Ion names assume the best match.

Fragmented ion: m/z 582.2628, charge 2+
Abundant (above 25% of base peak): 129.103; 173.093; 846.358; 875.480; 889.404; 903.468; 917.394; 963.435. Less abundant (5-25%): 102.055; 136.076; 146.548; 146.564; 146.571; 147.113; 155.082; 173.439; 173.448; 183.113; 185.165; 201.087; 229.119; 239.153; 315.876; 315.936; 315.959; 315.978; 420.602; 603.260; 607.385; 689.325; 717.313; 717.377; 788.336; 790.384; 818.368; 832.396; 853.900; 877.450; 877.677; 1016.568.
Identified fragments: {"832.396": "y(6)", "963.435": "y(7)", "201.087": "b(2)", "603.260": "b(5)", "917.394": "b(7)", "229.119": "y(2)-H2O", "173.093": "a(2)", "889.404": "a(7)", "102.055": "Imm-E"}
Assignment: AEMDRWQEV, high
Modified residues: none
Share of listed intensity explained: 44%
From protein: Peroxisome assembly protein 26 (PEX26, Q7Z412)
Order not fixed by the main ion series: A1-E2, D4-R5, W6-Q7, E8-V9

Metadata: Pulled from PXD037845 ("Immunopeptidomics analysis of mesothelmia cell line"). Organism(s): Homo sapiens. Digestion enzyme: none used. Run on Orbitrap Fusion.